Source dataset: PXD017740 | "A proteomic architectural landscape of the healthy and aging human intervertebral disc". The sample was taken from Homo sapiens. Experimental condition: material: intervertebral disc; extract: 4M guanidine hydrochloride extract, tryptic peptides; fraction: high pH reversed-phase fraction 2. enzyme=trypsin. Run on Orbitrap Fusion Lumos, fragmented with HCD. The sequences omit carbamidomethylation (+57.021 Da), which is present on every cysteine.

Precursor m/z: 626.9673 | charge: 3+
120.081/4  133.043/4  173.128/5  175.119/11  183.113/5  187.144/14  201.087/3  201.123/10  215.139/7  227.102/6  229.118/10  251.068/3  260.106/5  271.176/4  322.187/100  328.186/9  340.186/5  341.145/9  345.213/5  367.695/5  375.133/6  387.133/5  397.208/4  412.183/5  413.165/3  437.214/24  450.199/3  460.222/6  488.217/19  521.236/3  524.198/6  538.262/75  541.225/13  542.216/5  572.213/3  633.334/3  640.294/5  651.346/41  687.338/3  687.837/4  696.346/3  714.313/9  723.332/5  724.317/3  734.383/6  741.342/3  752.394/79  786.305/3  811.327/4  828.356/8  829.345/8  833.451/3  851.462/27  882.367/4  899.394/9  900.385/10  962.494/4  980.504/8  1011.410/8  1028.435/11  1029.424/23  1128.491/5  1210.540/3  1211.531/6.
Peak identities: 175.12 is y1 +R, 322.19 is y2 +F, 437.21 is y3 +D, 538.26 is y4 +T, 651.35 is y5 +L, 752.39 is y6 +T, 851.46 is y7 +V, 980.50 is y8 +E, 696.35 is y12++, 229.12 is b2 +ID, 328.19 is b3 +V, 488.22 is b4 +C, 714.31 is b6 +PE, 828.36 is b7 +N, 899.39 is b8 +A, 1028.44 is b9 +E, 521.24 is y4-NH3, 633.33 is y5-H2O, 734.38 is y6-H2O, 367.70 is y6-H2O++, 833.45 is y7-H2O, 962.49 is y8-H2O, 687.34 is y12-H2O++, 687.84 is y12-NH3++, 811.33 is b7-NH3, 882.37 is b8-NH3, 1011.41 is b9-NH3, 1210.54 is b11-H2O, 1211.53 is b11-NH3, 201.12 is a2, 460.22 is a4, 187.14 is int TL-CO, 201.09 is int AE, 215.14 is int TL, 227.10 is int PE, 260.11 is int VC, 341.15 is int PEN, 375.13 is int DVC, 387.13 is int CPE, 412.18 is int PENA, 541.23 is int PENAE, 640.29 is int PENAEV, 120.08 is immonium F, 133.04 is immonium C(cam)
ID: IDVCPENAEVTLTDFR
How sure: 0.99
Elemental formula: C80H127N21O29S
Calculated monoisotopic mass: 1877.8829 Da
Precursor error: -1.5 ppm
Cleavages seen: 13 of 15
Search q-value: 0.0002
Observed mass: 1877.880 Da
Order not shown by the fragments: I1-D2, P5-E6